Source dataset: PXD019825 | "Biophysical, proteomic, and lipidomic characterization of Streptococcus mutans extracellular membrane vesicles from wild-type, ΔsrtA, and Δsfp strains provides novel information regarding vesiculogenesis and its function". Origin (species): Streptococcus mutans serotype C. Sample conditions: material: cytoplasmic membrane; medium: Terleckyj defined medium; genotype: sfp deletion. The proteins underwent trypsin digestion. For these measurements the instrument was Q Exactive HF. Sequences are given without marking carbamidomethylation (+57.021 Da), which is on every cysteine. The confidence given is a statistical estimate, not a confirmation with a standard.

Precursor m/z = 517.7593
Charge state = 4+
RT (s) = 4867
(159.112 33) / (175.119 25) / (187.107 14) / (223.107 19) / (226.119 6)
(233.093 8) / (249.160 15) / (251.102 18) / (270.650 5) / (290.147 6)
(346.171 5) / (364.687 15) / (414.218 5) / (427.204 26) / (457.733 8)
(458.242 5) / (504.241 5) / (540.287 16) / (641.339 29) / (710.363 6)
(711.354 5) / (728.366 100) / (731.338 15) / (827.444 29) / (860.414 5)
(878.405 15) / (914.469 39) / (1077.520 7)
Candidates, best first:
1. MDKIGADFLYSVSTLHDR: 99%
Modifications: none | Precursor mass error: -0.7 ppm | Intensity explained: 91% | Protein: Elongation factor G (fusA, Q8DVV4) | Taxon: Streptococcus mutans | Observed mass: 2067.008 Da | Residues the ladder does not order: M1-D7
Ions assigned:
- y1 +R, 175.119
- y2 +D, 290.147
- y3 +H, 427.204
- y4 +L, 540.287
- y4(2+), 270.650
- y5 +T, 641.339
- y6 +S, 728.366
- y6(2+), 364.687
- y7 +V, 827.444
- y7(2+), 414.218
- y8 +S, 914.469
- y8(2+), 457.733
- y9 +Y, 1077.520
- b7, 731.338
- b8 +F, 878.405
- y6-H2O, 710.363
- int SV-CO, 159.112
- int SV, 187.107
- int YS-CO, 223.107
- int YS-H2O, 233.093
- int YS, 251.102